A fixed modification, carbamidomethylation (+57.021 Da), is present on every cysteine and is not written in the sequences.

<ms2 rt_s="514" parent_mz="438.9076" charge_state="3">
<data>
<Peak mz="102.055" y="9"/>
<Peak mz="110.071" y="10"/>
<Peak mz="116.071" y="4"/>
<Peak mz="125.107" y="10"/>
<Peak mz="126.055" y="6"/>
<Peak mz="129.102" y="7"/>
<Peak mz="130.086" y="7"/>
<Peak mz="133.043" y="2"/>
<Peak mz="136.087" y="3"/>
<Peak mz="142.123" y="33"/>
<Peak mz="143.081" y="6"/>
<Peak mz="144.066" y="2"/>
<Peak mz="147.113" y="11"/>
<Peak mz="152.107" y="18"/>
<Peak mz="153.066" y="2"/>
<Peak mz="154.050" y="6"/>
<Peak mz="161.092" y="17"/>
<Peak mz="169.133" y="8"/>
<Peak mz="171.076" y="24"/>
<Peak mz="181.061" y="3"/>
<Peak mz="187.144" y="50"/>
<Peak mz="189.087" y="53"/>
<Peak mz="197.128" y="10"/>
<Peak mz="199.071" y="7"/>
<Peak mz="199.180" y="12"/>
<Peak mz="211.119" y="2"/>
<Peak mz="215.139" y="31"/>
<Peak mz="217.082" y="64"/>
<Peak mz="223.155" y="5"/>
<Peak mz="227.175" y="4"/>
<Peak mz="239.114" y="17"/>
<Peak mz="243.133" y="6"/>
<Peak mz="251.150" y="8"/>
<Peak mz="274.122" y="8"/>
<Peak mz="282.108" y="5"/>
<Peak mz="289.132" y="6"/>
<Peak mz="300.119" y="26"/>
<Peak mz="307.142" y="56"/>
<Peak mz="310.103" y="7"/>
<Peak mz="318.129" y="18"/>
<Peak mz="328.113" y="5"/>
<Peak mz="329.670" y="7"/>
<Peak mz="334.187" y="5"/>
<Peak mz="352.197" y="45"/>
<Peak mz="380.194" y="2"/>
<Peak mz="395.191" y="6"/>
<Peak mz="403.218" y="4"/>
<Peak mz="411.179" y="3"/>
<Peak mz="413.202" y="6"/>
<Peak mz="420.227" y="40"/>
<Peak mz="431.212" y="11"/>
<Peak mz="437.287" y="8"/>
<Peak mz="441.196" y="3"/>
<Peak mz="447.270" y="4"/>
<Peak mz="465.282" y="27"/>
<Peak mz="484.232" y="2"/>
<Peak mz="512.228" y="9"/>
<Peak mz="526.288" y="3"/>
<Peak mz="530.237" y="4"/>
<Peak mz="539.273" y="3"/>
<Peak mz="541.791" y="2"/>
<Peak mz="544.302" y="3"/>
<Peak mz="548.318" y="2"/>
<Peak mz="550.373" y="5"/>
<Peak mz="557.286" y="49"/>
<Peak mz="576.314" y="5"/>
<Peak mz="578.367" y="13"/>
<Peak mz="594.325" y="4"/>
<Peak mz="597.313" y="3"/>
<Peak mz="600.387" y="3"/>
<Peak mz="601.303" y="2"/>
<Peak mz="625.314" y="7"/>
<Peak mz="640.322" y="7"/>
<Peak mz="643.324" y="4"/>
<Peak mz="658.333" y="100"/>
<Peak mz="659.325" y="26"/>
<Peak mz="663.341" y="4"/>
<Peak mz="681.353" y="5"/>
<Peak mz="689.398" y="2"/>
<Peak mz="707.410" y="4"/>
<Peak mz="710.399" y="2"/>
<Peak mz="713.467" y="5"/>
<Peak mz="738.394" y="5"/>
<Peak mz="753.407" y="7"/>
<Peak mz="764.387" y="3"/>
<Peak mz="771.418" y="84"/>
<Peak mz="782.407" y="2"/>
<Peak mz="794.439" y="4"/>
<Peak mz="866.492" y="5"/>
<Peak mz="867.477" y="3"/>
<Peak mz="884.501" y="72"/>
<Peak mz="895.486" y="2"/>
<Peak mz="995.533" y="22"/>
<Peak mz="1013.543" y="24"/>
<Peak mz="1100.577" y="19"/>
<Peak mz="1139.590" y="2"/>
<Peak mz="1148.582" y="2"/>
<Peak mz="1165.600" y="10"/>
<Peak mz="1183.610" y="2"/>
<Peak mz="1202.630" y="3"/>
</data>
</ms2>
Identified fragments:
658.333,y5
771.418,y6
884.501,y7
217.082,internal SE
307.142,y2
189.087,internal TS
187.144,a2
557.286,y4
352.197,internal ITH
420.227,y3
215.139,b2
465.282,internal LITH
300.119,internal TSE-18
1013.543,y8
171.076,internal TS-18
995.533,y8-18
1100.577,y9
318.129,internal TSE
239.114,internal TH
161.092,internal TS-28
199.180,internal LI-28
147.113,y1
431.212,b4
197.128,b2-18
110.071,imm H
512.228,internal THIC
102.055,imm E
274.122,internal IC
251.150,internal HI
129.102,y1-18
640.322,y5-18
199.071,internal SE-18
329.670,y5(2+)
130.086,y1-17
753.407,y6-18
413.202,b4-18
243.133,internal EL
289.132,y2-18
334.187,internal ITH-18
223.155,internal HI-28
866.492,y7-18
403.218,a4
227.175,internal LI
544.302,b5
867.477,y7-17
539.273,y4-18
526.288,b5-18
411.179,internal HIC
211.119,internal TH-28
1183.610,y10-18
895.486,b8
133.043,imm C(cam)
541.791,y9-18(2+)
Sequence: LTSELITHICK, near certain
PTMs: only the fixed ones
Elemental formula: C57H99N15O18S
Mass error: -0.3 ppm
Intensity explained: 79%
Bond coverage: 9 of 10
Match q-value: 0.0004
Measured neutral mass: 1313.701 Da

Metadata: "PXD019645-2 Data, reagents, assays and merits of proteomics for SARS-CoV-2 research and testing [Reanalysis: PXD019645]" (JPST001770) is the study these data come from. Digestion: trypsin. Measured on Orbitrap Fusion Lumos.